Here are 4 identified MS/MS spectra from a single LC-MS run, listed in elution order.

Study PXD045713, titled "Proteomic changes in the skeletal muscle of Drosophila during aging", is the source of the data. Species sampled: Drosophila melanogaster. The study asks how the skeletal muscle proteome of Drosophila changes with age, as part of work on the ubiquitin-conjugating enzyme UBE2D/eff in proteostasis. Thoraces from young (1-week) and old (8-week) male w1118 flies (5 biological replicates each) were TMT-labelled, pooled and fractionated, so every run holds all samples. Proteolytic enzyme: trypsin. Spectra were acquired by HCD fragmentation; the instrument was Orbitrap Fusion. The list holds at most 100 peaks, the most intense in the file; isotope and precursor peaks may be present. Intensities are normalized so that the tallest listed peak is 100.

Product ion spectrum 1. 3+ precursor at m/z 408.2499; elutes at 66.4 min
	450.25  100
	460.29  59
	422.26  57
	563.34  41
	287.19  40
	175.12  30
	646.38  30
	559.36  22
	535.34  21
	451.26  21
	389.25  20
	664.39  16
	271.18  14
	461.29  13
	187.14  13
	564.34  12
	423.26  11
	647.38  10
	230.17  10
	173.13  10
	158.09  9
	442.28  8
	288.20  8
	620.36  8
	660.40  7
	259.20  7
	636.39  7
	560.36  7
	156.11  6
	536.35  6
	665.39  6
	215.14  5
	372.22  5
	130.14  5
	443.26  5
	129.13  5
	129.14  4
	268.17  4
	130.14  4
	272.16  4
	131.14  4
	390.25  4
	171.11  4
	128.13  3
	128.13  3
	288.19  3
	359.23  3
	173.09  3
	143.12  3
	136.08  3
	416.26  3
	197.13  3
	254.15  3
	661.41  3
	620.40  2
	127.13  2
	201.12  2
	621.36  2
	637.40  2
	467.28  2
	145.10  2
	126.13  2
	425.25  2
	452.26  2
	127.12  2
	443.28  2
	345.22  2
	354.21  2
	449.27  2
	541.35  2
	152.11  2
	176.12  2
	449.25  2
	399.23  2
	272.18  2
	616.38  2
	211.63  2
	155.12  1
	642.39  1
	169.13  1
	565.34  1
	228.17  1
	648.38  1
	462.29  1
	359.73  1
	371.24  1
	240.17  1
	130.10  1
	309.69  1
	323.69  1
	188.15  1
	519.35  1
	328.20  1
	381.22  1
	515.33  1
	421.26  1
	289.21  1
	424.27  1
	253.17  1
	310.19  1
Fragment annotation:
450.25,b2
460.29,y4
422.26,a2
563.34,b3
287.19,b1
175.12,y1
646.38,b4-H2O
559.36,y5
535.34,a3
451.26,b2 isotope
389.25,y3
664.39,b4
271.18,y2-NH3
461.29,y4 isotope
187.14,internal LT-CO
564.34,b3 isotope
423.26,a2 isotope
647.38,b4-H2O isotope
230.17,whole tag
173.13,internal TV-CO
158.09,y1-NH3
442.28,y4-H2O
288.20,y2
660.40,y6
259.20,a1
636.39,a4
560.36,y5 isotope
536.35,a3 isotope
665.39,b4 isotope
215.14,internal LT
372.22,y3-NH3
130.14,reporter
443.26,y4-NH3
129.13,reporter
129.14,reporter
130.14,reporter
272.16,internal TVA
131.14,reporter
390.25,y3 isotope
171.11,internal VA
128.13,reporter
128.13,reporter
288.19,b1 isotope
173.09,internal AT
143.12,internal VA-CO
136.08,immonium Y
197.13,internal LT-H2O
254.15,internal TVA-H2O
661.41,y6 isotope
127.13,reporter
201.12,internal TV
637.40,a4 isotope
145.10,internal AT-CO
126.13,reporter
452.26,b2 2nd isotope
127.12,reporter
443.28,y4-H2O isotope
541.35,y5-H2O
176.12,y1 isotope
272.18,y2-NH3 isotope
642.39,y6-H2O
565.34,b3 2nd isotope
648.38,b4-H2O 2nd isotope
462.29,y4 2nd isotope
371.24,y3-H2O
188.15,internal LT-CO isotope
289.21,y2 isotope
424.27,a2 2nd isotope
Top hit: [+229.1629]-GYLTVATLR - high

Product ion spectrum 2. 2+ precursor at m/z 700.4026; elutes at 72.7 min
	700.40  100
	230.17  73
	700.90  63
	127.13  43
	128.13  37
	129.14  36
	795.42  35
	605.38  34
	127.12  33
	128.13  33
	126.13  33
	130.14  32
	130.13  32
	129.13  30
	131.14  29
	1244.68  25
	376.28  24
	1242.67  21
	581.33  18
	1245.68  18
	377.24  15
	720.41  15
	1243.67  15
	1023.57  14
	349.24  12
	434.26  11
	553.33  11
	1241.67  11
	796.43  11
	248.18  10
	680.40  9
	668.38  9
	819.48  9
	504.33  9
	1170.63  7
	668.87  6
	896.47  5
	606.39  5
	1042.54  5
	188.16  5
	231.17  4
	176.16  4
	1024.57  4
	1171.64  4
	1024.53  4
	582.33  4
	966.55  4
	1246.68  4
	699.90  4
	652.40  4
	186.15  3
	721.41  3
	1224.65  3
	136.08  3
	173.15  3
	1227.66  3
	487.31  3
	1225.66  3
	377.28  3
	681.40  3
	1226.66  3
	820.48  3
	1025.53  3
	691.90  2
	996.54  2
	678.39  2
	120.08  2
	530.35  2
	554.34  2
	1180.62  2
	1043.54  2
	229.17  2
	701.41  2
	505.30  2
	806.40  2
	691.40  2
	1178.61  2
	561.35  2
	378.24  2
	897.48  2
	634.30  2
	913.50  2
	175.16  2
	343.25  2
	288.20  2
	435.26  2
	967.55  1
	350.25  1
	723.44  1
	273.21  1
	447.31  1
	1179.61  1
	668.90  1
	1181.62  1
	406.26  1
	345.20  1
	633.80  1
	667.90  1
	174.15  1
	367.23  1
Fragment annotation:
700.40,prec++
230.17,whole tag
700.90,prec++ isotope
127.13,reporter
128.13,reporter
129.14,reporter
795.42,b5
605.38,y3
127.12,reporter
128.13,reporter
126.13,reporter
130.14,reporter
130.13,reporter
129.13,reporter
131.14,reporter
376.28,y1
581.33,b3
377.24,b1
720.41,y4
1023.57,y7
349.24,a1
434.26,b2
553.33,a3
796.43,b5 isotope
680.40,b4
819.48,y5
504.33,y2
896.47,b6
606.39,y3 isotope
231.17,whole tag isotope
1024.57,y7 isotope
1024.53,b7
582.33,b3 isotope
966.55,y6
652.40,a4
721.41,y4 isotope
487.31,y2-NH3
377.28,y1 isotope
681.40,b4 isotope
820.48,y5 isotope
1025.53,b7 isotope
691.90,prec-NH3++
996.54,a7
120.08,immonium F
554.34,a3 isotope
701.41,prec++ 2nd isotope
691.40,prec-H2O++
378.24,b1 isotope
897.48,b6 isotope
435.26,b2 isotope
967.55,y6 isotope
350.25,a1 isotope
406.26,a2
Top hit: [+229.1629]-FGFVDTQK[+229.1629] - high

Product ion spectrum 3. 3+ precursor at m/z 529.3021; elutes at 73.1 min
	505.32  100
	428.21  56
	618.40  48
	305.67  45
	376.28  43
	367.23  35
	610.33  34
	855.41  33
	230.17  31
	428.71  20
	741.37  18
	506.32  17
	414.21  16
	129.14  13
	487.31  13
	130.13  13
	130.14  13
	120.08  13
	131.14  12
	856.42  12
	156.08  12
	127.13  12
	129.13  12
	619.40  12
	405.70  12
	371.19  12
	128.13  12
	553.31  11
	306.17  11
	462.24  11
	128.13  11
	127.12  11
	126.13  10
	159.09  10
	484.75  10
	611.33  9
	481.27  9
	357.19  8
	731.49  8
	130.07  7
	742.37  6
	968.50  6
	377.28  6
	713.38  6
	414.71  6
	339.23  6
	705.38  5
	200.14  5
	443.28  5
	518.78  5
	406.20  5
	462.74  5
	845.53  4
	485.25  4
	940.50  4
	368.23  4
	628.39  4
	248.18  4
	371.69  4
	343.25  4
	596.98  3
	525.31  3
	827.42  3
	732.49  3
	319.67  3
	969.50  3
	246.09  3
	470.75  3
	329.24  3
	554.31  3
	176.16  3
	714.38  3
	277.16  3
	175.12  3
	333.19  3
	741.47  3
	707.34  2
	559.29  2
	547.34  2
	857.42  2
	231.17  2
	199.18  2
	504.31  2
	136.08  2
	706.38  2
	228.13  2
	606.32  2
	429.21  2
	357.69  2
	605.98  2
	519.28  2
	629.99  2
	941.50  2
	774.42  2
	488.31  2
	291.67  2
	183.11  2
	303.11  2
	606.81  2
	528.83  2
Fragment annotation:
505.32,y2
428.21,b5++
618.40,y3
305.67,b3++
376.28,y1
367.23,b1
610.33,b3
855.41,b5
230.17,whole tag
428.71,b5++ isotope
741.37,b4
506.32,y2 isotope
129.14,reporter
487.31,y2-H2O
130.13,reporter
130.14,reporter
131.14,reporter
856.42,b5 isotope
127.13,reporter
129.13,reporter
619.40,y3 isotope
371.19,b4++
128.13,reporter
553.31,b2
306.17,b3++ isotope
128.13,reporter
127.12,reporter
126.13,reporter
159.09,immonium W
484.75,b6++
611.33,b3 isotope
731.49,y4
742.37,b4 isotope
968.50,b6
377.28,y1 isotope
713.38,a4
339.23,a1
200.14,internal NL-CO
845.53,y5
485.25,b6++ isotope
940.50,a6
368.23,b1 isotope
371.69,b4++ isotope
525.31,a2
827.42,a5
732.49,y4 isotope
969.50,b6 isotope
246.09,internal MN
554.31,b2 isotope
714.38,a4 isotope
277.16,b2++
857.42,b5 2nd isotope
231.17,whole tag isotope
228.13,internal NL
429.21,b5++ 2nd isotope
941.50,a6 isotope
488.31,y2-H2O isotope
303.11,internal GMN
Top hit: [+229.1629]-HWGMNLIEK[+229.1629] - high

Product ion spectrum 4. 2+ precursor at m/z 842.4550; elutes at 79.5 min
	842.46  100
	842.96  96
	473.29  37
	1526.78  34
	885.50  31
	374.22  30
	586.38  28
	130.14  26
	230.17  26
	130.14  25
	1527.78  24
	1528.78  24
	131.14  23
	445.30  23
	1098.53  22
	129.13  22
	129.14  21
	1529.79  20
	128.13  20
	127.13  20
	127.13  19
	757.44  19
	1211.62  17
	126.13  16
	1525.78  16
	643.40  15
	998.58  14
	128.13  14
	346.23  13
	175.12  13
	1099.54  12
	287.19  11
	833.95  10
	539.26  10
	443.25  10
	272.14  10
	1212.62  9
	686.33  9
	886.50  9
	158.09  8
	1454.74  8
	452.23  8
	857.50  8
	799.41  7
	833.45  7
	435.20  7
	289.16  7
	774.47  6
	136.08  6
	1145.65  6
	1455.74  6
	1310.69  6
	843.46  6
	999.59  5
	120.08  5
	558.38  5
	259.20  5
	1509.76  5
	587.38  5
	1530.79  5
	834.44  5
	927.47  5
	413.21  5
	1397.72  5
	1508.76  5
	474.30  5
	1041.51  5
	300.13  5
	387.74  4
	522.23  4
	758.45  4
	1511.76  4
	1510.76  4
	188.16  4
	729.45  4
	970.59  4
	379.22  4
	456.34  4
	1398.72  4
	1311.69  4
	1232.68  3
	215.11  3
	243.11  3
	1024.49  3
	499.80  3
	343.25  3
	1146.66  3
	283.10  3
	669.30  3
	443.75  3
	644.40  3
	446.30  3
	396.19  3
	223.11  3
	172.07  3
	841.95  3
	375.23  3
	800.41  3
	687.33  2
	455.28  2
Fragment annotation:
842.46,prec++
842.96,prec++ isotope
473.29,b3
885.50,b7
374.22,b2
586.38,b4
130.14,reporter
230.17,whole tag
130.14,reporter
131.14,reporter
445.30,a3
1098.53,y10
129.13,reporter
129.14,reporter
128.13,reporter
127.13,reporter
127.13,reporter
757.44,b6
1211.62,y11
126.13,reporter
643.40,b5
998.58,b8
128.13,reporter
346.23,a2
175.12,y1
1099.54,y10 isotope
287.19,b1
833.95,prec-NH3++
539.26,y5
272.14,y3-NH3
1212.62,y11 isotope
686.33,y6
886.50,b7 isotope
158.09,y1-NH3
452.23,y4
857.50,a7
799.41,y7
833.45,prec-H2O++
435.20,y4-NH3
289.16,y3
136.08,immonium Y
1145.65,b9
1310.69,y12
843.46,prec++ 2nd isotope
999.59,b8 isotope
120.08,immonium F
558.38,a4
259.20,a1
587.38,b4 isotope
834.44,prec-NH3++ isotope
927.47,y8
413.21,internal LGNQ
1397.72,y13
474.30,b3 isotope
1041.51,y9
300.13,internal GNQ
522.23,y5-NH3
758.45,b6 isotope
729.45,a6
970.59,a8
1398.72,y13 isotope
1311.69,y12 isotope
1232.68,b10
215.11,y2-NH3
243.11,internal NQ
1024.49,y9-NH3
1146.66,b9 isotope
669.30,y6-NH3
644.40,b5 isotope
446.30,a3 isotope
172.07,internal GN
375.23,b2 isotope
800.41,y7 isotope
687.33,y6 isotope
455.28,b3-H2O
Top hit: [+229.1629]-GSVLGNQLFSYGGR - high